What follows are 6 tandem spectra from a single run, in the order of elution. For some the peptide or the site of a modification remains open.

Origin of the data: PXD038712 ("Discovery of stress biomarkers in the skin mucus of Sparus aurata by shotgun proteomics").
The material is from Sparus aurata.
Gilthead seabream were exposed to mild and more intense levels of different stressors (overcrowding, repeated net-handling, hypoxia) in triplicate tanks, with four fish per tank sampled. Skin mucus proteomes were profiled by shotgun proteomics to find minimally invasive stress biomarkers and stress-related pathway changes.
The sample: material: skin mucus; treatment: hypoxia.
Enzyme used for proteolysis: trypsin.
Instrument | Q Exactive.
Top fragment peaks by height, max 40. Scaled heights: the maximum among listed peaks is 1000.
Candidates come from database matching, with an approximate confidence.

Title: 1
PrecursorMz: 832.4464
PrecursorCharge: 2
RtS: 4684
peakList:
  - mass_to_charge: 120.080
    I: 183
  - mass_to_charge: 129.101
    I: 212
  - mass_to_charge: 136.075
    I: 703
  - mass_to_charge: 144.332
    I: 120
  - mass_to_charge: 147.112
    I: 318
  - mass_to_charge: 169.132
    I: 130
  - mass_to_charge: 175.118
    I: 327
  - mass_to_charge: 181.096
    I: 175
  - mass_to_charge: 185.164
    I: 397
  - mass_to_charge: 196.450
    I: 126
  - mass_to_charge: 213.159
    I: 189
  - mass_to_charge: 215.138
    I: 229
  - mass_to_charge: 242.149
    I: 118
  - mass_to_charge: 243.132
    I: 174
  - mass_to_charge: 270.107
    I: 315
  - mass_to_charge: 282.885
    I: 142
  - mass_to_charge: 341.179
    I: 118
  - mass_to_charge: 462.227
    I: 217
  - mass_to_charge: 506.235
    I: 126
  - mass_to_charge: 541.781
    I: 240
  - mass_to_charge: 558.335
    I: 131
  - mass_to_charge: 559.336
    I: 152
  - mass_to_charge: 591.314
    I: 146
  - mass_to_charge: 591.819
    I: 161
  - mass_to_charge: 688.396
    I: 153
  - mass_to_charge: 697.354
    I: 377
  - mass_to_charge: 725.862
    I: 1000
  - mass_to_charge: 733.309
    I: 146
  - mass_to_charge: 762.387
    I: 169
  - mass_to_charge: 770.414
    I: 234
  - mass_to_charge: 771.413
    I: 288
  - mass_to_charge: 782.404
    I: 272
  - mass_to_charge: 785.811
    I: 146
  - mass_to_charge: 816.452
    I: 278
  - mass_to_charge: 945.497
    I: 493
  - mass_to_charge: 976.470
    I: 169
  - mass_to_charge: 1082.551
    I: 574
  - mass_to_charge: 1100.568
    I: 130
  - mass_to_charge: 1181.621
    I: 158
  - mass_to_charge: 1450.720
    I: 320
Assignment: VIGPDVHEQLLSAER with an M+1 precursor
ID confidence: 99%
Other possibilities: none close
Cleavages seen: 10 of 14
Order not fixed by the main ion series: P4-D5, S12-E14
Labelled peaks:
175.118: y1
185.164: a2
213.159: b2
242.149: int(QL)
270.107: int(GPD)
462.227: y4
541.781: y9(2+)
591.314: y10(2+)
591.819: y10(2+)+i
688.396: y6
697.354: y12(2+)
725.862: y13(2+)
782.404: y14(2+)
816.452: y7
945.497: y8
1082.551: y9
1181.621: y10
1450.720: y13

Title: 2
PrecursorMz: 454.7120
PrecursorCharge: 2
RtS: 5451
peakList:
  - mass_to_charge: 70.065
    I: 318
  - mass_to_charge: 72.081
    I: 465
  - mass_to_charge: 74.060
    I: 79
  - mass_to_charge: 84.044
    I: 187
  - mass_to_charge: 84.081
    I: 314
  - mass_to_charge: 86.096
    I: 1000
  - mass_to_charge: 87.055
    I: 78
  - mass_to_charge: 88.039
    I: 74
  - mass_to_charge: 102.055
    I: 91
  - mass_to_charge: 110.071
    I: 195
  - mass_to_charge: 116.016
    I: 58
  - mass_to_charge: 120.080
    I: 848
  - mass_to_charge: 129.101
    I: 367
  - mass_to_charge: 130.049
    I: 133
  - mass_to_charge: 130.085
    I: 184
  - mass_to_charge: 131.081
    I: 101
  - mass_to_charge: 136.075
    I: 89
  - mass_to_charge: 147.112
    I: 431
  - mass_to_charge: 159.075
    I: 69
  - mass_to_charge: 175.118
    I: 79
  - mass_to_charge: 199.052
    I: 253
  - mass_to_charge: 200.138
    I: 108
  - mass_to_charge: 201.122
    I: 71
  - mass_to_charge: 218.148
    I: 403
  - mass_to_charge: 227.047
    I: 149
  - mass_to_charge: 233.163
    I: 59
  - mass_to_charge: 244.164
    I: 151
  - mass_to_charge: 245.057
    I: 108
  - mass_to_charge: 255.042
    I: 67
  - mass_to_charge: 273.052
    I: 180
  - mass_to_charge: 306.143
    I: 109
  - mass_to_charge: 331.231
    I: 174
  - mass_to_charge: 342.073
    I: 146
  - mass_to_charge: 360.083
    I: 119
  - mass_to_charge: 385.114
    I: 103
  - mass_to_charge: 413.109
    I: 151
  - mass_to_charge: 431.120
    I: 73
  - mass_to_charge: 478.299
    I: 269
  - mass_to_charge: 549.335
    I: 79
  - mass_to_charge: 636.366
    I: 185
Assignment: C(pyrocam)ESAFLAK
ID confidence: 75%
Other possibilities: none close
Labelled peaks:
84.044: E-18 immonium
84.081: K-17 immonium
86.096: L/I immonium
102.055: E immonium
116.016: a1
120.080: F immonium
129.101: y1-18
130.085: y1-17
131.081: int(SA-28)
147.112: y1
159.075: int(SA)
200.138: y2-18
201.122: y2-17
218.148: y2
245.057: a2
255.042: b2-18
273.052: b2
306.143: int(SAF)
331.231: y3
342.073: b3-18
360.083: b3
413.109: b4-18
431.120: b4
478.299: y4
549.335: y5
636.366: y6

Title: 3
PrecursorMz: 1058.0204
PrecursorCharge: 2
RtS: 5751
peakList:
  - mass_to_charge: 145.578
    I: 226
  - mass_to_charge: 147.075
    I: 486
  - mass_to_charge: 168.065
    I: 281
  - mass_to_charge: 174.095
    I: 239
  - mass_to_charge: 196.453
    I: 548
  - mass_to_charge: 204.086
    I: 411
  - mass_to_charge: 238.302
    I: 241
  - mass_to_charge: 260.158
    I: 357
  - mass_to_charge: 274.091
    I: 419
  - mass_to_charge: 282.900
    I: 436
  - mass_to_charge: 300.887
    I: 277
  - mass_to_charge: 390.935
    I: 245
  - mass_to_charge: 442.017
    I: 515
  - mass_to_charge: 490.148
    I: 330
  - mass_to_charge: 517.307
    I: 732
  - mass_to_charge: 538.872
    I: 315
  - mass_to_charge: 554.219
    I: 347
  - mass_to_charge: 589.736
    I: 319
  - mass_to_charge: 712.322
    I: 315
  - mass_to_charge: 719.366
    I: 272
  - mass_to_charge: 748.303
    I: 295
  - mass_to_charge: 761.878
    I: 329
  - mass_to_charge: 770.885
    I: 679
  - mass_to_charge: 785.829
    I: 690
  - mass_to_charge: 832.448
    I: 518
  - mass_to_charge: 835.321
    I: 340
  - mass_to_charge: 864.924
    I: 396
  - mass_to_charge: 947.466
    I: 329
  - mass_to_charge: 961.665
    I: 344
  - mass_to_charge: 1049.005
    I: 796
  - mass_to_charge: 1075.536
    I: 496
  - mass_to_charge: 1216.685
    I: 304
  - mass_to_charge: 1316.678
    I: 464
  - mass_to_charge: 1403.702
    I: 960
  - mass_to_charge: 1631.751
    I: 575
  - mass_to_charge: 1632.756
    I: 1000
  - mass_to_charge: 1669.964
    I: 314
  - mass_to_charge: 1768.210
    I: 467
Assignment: ASLDSTHSQLQDLSDQLTR
ID confidence: 99%
Other possibilities: none close
Cleavages seen: 9 of 18
Specificity: one end was not made by the enzyme
Order not fixed by the main ion series: A1-D4, S5-T6, Q9-L10, S14-D15, Q16-R19
Labelled peaks:
517.307: y4
712.322: b7
719.366: y6
761.878: y13-18(2+)
770.885: y13(2+)
832.448: y7
864.924: y15(2+)
947.466: y8
1049.005: parent-18(2+)
1075.536: y9
1316.678: y11
1403.702: y12

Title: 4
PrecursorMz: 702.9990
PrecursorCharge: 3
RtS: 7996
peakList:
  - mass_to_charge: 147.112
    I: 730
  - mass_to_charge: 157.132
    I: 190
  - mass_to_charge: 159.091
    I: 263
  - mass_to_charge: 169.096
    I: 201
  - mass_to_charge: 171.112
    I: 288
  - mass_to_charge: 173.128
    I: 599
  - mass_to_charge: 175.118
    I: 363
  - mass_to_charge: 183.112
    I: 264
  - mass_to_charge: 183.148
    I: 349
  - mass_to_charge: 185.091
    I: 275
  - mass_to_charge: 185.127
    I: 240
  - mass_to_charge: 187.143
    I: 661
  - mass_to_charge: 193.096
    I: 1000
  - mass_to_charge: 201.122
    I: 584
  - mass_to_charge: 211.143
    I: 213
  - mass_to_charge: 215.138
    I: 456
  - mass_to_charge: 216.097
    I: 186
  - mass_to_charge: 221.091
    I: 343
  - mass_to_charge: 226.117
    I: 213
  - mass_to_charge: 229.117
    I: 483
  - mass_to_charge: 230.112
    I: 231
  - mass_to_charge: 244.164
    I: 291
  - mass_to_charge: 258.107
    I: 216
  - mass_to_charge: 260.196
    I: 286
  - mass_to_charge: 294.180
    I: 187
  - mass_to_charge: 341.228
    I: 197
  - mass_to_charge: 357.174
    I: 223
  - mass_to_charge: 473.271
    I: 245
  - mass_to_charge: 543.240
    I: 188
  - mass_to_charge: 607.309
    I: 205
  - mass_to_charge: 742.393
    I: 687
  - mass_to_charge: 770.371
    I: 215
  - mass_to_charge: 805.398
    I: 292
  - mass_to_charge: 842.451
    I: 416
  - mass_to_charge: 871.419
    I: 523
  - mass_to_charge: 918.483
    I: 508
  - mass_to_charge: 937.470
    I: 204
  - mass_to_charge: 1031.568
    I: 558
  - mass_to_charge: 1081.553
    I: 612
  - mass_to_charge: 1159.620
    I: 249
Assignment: GYFDPSTQEPLTYSELMK with an M+1 precursor
ID confidence: 90%
Other possibilities: none close
Cleavages seen: 6 of 17
Order not fixed by the main ion series: G1-Y2, F3-E9, P10-L11, S14-M17
Labelled peaks:
147.112: y1
193.096: a2
221.091: b2
543.240: int(PSTQE)
607.309: y5
770.371: y6
871.419: y7
1081.553: y9

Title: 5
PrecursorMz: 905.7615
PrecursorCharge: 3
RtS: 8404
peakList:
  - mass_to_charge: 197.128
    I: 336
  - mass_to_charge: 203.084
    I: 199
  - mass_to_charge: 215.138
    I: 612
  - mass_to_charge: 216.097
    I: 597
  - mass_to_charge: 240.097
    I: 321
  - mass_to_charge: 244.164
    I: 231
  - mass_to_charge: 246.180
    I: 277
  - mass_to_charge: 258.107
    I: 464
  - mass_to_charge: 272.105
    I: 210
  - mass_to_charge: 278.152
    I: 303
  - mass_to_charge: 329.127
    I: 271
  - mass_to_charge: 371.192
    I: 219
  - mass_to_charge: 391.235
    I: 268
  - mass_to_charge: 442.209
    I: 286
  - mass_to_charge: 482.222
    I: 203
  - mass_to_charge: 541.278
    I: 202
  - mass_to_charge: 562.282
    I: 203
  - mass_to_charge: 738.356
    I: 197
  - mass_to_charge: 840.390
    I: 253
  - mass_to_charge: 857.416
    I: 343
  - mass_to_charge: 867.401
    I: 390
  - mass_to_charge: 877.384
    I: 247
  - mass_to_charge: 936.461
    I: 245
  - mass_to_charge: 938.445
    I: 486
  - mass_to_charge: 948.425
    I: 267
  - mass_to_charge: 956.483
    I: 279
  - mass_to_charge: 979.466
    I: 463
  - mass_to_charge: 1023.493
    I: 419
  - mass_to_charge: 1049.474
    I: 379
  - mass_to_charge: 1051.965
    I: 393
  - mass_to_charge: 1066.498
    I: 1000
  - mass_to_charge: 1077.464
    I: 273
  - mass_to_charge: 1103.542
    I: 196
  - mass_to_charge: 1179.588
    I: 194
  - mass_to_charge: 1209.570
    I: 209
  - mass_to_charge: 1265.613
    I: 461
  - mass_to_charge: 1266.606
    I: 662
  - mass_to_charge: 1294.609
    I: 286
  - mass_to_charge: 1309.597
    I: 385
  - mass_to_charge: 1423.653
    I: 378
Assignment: LTNSPC(cam)ALVASQYGWSGN(deam)MERIMK with an M+1 precursor
ID confidence: 70%
Other possibilities: none close
Labelled peaks:
197.128: b2-18
215.138: b2
278.152: y2
329.127: int(PC(cam)A)
391.235: y3
442.209: int(PC(cam)AL)
541.278: int(PC(cam)ALV)
840.390: b8-17
857.416: b8
956.483: b9
979.466: y8
1049.474: y9-17
1066.498: y9
1309.597: y11

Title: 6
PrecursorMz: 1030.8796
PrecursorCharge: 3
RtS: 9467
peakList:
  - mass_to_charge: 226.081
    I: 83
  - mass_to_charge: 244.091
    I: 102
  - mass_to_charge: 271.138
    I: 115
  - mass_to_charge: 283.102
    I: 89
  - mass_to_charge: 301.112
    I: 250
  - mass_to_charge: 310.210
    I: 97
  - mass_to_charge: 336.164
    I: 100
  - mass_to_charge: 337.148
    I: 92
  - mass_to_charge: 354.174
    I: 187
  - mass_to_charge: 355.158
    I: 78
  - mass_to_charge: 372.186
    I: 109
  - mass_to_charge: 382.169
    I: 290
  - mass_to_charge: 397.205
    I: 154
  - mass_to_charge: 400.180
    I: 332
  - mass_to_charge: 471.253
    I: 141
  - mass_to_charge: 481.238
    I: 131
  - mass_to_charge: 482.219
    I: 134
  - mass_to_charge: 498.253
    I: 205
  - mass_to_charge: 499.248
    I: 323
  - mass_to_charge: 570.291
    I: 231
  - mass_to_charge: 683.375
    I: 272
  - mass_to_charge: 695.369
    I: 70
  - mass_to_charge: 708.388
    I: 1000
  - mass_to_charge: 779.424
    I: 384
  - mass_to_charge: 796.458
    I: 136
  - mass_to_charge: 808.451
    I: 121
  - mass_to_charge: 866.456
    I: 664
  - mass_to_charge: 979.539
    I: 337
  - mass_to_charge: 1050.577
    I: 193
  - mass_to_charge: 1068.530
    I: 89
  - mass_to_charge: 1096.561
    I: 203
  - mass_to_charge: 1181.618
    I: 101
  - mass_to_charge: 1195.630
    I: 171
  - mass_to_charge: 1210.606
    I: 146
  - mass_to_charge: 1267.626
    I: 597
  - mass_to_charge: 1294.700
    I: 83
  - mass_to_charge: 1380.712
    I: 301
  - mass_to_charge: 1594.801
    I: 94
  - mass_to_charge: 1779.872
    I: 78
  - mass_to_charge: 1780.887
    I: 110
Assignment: ENGVVPVIM(ox)EILGQDVLGC(cam)ALSAPLTSYK with an M+1 precursor
ID confidence: 90%
Other possibilities: none close
Cleavages seen: 18 of 28
Order not fixed by the main ion series: E1-N2, P6-V7, M9-L12, G13-Q14, D15-V16, P24-L25, S27-K29
Labelled peaks:
226.081: b2-18
244.091: b2
271.138: int(NGV)
283.102: b3-18
301.112: b3
310.210: int(PVI)
372.186: a4
382.169: b4-18
397.205: y3
400.180: b4
471.253: a5
481.238: b5-18
482.219: b5-17
498.253: y4
499.248: b5
695.369: b7
708.388: y6
779.424: y7
808.451: b8
866.456: y8
979.539: y9
1050.577: y10
1210.606: y11
1267.626: y12
1380.712: y13
1594.801: y15
1779.872: y17
1780.887: y17+i